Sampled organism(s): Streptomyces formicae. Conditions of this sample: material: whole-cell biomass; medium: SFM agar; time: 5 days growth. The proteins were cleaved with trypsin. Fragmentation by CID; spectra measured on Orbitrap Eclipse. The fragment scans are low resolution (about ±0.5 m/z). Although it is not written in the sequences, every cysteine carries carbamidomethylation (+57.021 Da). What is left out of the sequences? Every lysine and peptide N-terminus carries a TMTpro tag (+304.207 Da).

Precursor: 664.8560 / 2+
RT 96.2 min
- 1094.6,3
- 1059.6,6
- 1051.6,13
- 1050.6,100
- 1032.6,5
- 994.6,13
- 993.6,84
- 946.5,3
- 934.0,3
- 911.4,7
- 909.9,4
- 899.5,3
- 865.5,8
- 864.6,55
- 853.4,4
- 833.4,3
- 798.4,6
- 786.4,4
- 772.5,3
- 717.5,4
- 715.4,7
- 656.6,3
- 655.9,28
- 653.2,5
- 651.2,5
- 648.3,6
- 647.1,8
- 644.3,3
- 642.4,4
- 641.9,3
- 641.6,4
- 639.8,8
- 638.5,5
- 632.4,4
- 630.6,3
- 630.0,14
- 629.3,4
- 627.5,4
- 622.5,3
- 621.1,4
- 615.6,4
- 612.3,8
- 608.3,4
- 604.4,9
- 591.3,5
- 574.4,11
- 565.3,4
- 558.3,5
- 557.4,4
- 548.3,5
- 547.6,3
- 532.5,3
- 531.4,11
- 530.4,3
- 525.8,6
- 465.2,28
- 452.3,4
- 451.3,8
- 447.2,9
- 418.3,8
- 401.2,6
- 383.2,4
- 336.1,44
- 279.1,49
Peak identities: 279.1 y_2 +PY; 336.1 y_3 +G; 465.2 y_4 +E; 612.3 y_5 +F; 798.4 y_7 +EG; 911.4 y_8 +L; 418.3 b_1 +L; 531.4 b_2 +L; 717.5 b_4 +EG; 864.6 b_5 +F; 993.6 b_6 +E; 1050.6 b_7 +G; 447.2 y_4-18; 651.2 y_6-18; 1032.6 b_7-18; 632.4 a_3; 655.9 parent-18^2+; 532.5 b_2 isotope; 865.5 b_5 isotope; 994.6 b_6 isotope; 1051.6 b_7 isotope
Putative peptide: LLEGFEGPY
Est. probability: 0.99
Mods: only the fixed ones; Explained intensity: 71%; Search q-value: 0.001; From protein: non-specific serine/threonine protein kinase (KY5_2389c, A0A291Q7F2); Position in protein: 148-156; Organism: Streptomyces formicae; Measured neutral mass: 1327.697 Da; Peptide ends: one end was not made by the enzyme